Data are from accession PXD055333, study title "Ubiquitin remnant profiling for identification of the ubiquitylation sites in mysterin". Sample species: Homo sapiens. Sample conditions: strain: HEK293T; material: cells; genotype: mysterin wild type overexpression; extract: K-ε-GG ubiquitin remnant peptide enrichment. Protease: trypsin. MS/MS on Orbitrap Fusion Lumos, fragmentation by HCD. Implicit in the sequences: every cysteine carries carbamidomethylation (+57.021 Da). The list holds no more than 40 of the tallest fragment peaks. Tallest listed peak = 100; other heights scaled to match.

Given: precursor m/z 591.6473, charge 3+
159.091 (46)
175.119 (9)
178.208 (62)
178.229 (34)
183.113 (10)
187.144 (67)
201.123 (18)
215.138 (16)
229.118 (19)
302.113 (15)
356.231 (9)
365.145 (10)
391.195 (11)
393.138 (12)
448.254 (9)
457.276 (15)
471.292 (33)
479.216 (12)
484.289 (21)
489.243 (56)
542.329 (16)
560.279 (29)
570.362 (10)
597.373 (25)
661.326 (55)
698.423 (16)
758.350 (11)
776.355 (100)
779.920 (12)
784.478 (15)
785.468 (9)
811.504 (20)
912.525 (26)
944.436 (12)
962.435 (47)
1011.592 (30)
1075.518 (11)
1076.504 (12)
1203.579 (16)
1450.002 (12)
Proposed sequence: TIK[GG]LQIWDTAGQER
Conf.: secure
Chemical formula: C77H125N23O25
Calculated monoisotopic mass: 1771.9217 Da
Precursor error: -0.9 ppm
Explained intensity: 61%
Neutral mass: 1771.920 Da
Fragment ions:
159.091 (46) imm W
175.119 (9) y1
178.208 (62) unknown
178.229 (34) unknown
183.113 (10) unknown
187.144 (67) a2
201.123 (18) unknown
215.138 (16) b2
229.118 (19) unknown
302.113 (15) internal-WD
356.231 (9) internal-IK[GG]
365.145 (10) unknown
391.195 (11) unknown
393.138 (12) unknown
448.254 (9) unknown
457.276 (15) b3
471.292 (33) unknown
479.216 (12) unknown
484.289 (21) internal-K[GG]LQ
489.243 (56) y4
542.329 (16) unknown
560.279 (29) y5
570.362 (10) b4
597.373 (25) internal-IK[GG]LQ
661.326 (55) y6
698.423 (16) b5
758.350 (11) y7-H2O
776.355 (100) y7
779.920 (12) unknown
784.478 (15) unknown
785.468 (9) unknown
811.504 (20) b6
912.525 (26) unknown
944.436 (12) unknown
962.435 (47) y8
1011.592 (30) unknown
1075.518 (11) y9
1076.504 (12) unknown
1203.579 (16) y10
1450.002 (12) unknown